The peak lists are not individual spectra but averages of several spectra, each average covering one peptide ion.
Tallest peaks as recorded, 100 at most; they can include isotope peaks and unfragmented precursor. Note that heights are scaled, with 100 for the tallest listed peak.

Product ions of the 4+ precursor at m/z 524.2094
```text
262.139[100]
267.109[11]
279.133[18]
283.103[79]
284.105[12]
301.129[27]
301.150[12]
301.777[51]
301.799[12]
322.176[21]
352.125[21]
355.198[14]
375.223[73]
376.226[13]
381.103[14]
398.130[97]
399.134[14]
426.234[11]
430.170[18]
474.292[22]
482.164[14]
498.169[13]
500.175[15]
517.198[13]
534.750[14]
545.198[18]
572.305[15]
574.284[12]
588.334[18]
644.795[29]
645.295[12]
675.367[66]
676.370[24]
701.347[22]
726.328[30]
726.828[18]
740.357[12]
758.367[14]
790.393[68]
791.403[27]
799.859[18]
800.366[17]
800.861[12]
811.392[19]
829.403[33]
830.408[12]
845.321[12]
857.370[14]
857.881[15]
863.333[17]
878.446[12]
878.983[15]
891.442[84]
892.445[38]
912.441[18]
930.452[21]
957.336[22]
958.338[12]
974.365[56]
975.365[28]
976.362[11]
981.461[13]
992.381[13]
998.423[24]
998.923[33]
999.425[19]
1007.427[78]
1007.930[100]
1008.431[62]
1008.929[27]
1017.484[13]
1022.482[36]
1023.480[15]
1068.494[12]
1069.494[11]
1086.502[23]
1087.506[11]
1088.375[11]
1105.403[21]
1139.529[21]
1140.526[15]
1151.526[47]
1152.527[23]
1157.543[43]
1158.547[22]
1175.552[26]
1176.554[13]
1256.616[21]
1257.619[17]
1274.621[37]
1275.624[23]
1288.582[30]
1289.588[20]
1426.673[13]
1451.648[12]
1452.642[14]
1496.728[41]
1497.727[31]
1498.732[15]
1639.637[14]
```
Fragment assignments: y2 at 262.139, y3 at 375.223, y4 at 474.292, y5 at 588.334, y6 at 675.367, y7 at 790.393, y8 at 891.442, y9 at 1022.482, y10 at 1151.526, y11 at 1288.582, y11++ at 644.795, b16++ at 974.365, b3-H2O at 283.103, b4-H2O at 398.130, b5-H2O at 545.198, SNV internal at 301.150, b3-H2O iso1 at 284.105, y3 iso1 at 376.226, b4-H2O iso1 at 399.134, y11++ iso1 at 645.295, y6 iso1 at 676.370, y7 iso1 at 791.403, y8 iso1 at 892.445, y9 iso1 at 1023.480, y10 iso1 at 1152.527, y11 iso1 at 1289.588
Peptide: EGNDFY[Phospho]HEMTDSNVIDK, probability 90%; EGNDFYHEMT[Phospho]DSNVIDK, probability 5%
Too few site-determining ions to place the modification firmly.
Modifications: phosphorylation on Y6 | Molecular formula: C85H125N22O36PS | Bonds covered: 11 of 16 | Protein match: ATP synthase subunit beta (atpD, P0ABB4) | Species: Escherichia coli | Order not shown by the fragments: E1-Y6

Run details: Material from Escherichia coli was analysed. Dissociation method: HCD.